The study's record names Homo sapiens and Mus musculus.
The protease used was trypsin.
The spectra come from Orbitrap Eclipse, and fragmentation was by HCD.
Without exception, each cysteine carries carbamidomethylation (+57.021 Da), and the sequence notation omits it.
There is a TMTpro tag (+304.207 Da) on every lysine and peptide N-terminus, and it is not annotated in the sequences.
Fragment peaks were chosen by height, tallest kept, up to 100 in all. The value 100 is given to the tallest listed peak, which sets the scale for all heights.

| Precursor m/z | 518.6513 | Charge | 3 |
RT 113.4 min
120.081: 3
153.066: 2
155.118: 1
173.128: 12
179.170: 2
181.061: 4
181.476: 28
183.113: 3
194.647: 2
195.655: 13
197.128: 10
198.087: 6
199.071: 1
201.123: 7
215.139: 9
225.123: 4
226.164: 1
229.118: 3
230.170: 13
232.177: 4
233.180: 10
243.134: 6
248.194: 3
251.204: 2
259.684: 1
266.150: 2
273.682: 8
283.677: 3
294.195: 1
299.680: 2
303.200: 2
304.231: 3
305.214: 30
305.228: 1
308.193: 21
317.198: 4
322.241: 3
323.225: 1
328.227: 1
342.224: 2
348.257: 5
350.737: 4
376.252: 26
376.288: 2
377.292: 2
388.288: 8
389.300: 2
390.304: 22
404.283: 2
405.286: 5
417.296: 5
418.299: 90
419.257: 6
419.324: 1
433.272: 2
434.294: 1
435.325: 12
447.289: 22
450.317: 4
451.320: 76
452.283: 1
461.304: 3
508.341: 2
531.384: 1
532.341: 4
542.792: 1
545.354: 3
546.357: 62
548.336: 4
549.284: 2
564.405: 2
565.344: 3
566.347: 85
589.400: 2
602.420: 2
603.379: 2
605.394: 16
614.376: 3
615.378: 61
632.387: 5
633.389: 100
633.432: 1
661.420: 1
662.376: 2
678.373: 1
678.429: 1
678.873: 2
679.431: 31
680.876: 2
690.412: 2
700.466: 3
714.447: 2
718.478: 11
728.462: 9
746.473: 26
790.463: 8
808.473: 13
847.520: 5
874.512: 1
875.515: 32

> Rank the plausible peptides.
IQSLELDK
Chance of being right: 99%

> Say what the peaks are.
451.32: y(1) | 226.16: y(1)++ | 566.35: y(2) | 283.68: y(2)++ | 679.43: y(3) | 808.47: y(4) | 418.30: b(1) | 546.36: b(2) | 633.39: b(3) | 746.47: b(4) | 875.52: b(5) | 434.29: y(1)-NH3 | 548.34: y(2)-H2O | 661.42: y(3)-H2O | 790.46: y(4)-H2O | 615.38: b(3)-H2O | 728.46: b(4)-H2O | 390.30: a(1) | 605.39: a(3) | 718.48: a(4) | 847.52: a(5) | 173.13: internal SL-CO | 183.11: internal SL-H2O | 201.12: internal SL | 215.14: internal LE-CO | 225.12: internal LE-H2O | 229.12: internal LD | 243.13: internal LE | 305.21: tag ion

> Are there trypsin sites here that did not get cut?
None were missed.

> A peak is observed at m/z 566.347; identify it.
Ion y(2) is the peak at m/z 566.347: the last 2 residues (DK), charge 1+.